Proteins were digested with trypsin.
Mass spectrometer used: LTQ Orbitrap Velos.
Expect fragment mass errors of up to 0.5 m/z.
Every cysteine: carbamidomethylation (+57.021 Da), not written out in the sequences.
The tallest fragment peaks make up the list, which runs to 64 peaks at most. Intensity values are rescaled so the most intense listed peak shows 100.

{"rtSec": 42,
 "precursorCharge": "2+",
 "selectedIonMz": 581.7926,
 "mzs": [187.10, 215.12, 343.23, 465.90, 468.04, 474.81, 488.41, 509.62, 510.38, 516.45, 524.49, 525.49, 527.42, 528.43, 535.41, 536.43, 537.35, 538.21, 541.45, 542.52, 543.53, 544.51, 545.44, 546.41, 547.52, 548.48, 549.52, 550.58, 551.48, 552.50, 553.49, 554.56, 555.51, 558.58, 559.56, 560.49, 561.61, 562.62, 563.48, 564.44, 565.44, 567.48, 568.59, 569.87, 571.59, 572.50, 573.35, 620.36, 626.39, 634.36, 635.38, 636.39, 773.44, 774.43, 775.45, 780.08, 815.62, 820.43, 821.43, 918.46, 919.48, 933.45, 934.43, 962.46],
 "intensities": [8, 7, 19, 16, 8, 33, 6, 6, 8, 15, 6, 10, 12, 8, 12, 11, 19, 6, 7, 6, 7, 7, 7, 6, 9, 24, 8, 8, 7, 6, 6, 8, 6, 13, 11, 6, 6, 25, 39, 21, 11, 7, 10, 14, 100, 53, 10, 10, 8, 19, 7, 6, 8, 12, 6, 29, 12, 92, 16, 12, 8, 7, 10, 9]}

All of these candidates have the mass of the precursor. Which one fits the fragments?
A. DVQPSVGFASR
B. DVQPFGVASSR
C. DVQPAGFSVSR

Best fit: A

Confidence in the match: very strong
Peak labels: 537.35 y5; 820.43 y8; 474.81 y9++; 524.49 y10++; 215.12 b2; 343.23 b3; 527.42 b5; 626.39 b6; 510.38 b5-NH3; 187.10 a2; 538.21 y5 13C; 821.43 y8 13C